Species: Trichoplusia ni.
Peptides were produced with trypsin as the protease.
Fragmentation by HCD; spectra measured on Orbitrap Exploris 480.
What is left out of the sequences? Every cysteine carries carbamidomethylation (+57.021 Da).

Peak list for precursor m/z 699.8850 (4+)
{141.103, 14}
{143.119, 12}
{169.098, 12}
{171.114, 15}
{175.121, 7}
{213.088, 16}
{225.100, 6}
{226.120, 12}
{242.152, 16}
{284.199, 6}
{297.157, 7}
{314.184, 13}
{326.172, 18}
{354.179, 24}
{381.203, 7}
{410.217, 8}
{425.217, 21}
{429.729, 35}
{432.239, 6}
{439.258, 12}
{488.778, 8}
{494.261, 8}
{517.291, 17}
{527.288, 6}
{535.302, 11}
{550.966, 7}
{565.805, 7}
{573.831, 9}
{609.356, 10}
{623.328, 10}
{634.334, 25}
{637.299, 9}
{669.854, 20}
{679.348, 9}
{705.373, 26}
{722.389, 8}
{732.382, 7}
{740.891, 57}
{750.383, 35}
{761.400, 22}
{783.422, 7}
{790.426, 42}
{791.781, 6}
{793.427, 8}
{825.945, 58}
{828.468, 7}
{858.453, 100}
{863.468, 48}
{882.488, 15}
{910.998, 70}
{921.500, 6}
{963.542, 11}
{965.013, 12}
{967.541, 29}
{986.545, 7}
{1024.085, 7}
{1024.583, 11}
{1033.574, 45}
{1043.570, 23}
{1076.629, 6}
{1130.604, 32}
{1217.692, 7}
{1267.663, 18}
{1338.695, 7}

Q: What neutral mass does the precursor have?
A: The neutral mass is 2795.511 Da, from (m/z − 1.00728) × 4.

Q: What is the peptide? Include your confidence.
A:
- APQQPDLLLGLAVAAAHSGKPPEVFNR | 0.85
- PAQQPDLLLGLAVAAAHSGKPPEVFNR | 0.15

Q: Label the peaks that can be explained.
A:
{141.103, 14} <a2>
{143.119, 12} <internal-LG-CO>
{169.098, 12} <b2>
{171.114, 15} <internal-LG>
{175.121, 7} <y1>
{213.088, 16} <internal-PD>
{225.100, 6} <internal-HS>
{226.120, 12} <internal-PQ>
{242.152, 16} <internal-GLA>
{284.199, 6} <internal-LLG>
{297.157, 7} <b3>
{314.184, 13} <unassigned>
{326.172, 18} <internal-PDL>
{354.179, 24} <internal-PQQ>
{381.203, 7} <y6²⁺>
{410.217, 8} <internal-HSGK>
{425.217, 21} <b4>
{429.729, 35} <y7²⁺>
{432.239, 6} <unassigned>
{439.258, 12} <internal-PDLL>
{488.778, 8} <unassigned>
{494.261, 8} <y14³⁺>
{517.291, 17} <y4-H2O>
{527.288, 6} <y15³⁺>
{535.302, 11} <y4>
{550.966, 7} <y16³⁺>
{565.805, 7} <y10²⁺>
{573.831, 9} <unassigned>
{609.356, 10} <unassigned>
{623.328, 10} <unassigned>
{634.334, 25} <y11²⁺>
{637.299, 9} <b6>
{669.854, 20} <y12²⁺>
{679.348, 9} <internal-PQQPDL>
{705.373, 26} <y13²⁺>
{722.389, 8} <a7>
{732.382, 7} <unassigned>
{740.891, 57} <y14²⁺>
{750.383, 35} <b7>
{761.400, 22} <y6>
{783.422, 7} <unassigned>
{790.426, 42} <y15²⁺>
{791.781, 6} <unassigned>
{793.427, 8} <unassigned>
{825.945, 58} <y16²⁺>
{828.468, 7} <unassigned>
{858.453, 100} <y7>
{863.468, 48} <b8>
{882.488, 15} <y17²⁺>
{910.998, 70} <y18²⁺>
{921.500, 6} <unassigned>
{963.542, 11} <unassigned>
{965.013, 12} <unassigned>
{967.541, 29} <y19²⁺>
{986.545, 7} <y8>
{1024.085, 7} <y20²⁺>
{1024.583, 11} <y20²⁺ iso1>
{1033.574, 45} <b10>
{1043.570, 23} <y9>
{1076.629, 6} <unassigned>
{1130.604, 32} <y10>
{1217.692, 7} <b12>
{1267.663, 18} <y11>
{1338.695, 7} <y12>

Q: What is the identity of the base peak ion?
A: m/z 858.453 is identified as y7, representing the last 7 residues (PPEVFNR), charge 1+.